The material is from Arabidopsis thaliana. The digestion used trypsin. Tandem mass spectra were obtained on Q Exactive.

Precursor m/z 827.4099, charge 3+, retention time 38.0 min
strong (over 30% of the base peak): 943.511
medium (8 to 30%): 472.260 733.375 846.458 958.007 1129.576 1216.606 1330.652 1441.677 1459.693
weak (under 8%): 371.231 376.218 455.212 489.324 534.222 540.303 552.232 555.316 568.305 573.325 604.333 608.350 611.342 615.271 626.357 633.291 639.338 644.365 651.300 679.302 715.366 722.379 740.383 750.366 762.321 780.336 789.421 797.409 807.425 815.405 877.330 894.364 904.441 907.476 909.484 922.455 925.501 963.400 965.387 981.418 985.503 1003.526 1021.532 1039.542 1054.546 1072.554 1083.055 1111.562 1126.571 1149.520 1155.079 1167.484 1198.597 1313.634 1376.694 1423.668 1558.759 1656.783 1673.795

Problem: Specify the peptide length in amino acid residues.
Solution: The peptide has 24 residues.

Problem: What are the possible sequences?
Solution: SALVTTAYDVENSGEPIEDLATGK
Confidence in the match: 0.99

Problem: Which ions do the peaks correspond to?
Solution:
371.231,b4
376.218,y4
455.212,int(PIED)
472.260,y9²⁺
555.316,b6-H2O
573.325,b6
604.333,y6
626.357,b7-H2O
639.338,int(PIEDLA)
644.365,b7
715.366,y7-H2O
733.375,y7
789.421,b8-H2O
807.425,b8
846.458,y8
904.441,b9-H2O
922.455,b9
925.501,y9-H2O
943.511,y9
1021.532,b10
1054.546,y10-H2O
1072.554,y10
1111.562,y11-H2O
1129.576,y11
1198.597,y12-H2O
1216.606,y12
1313.634,y13-NH3
1330.652,y13
1441.677,y14-H2O
1459.693,y14
1558.759,y15
1673.795,y16

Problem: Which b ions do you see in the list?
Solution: b4, b6, b7, b8, b9 and b10.

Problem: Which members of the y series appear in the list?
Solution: y4, y6, y7, y8, y9, y10, y11, y12, y13, y14, y15 and y16.

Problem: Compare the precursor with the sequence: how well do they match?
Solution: Using the theoretical m/z of 827.4061, one obtains an error of +4.5 ppm.

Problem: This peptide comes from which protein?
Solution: Subtilisin-like protease SBT1.4 (SBT1.4, Q9LVJ1), residues 573 to 596; number of other genes with the same peptide: 2.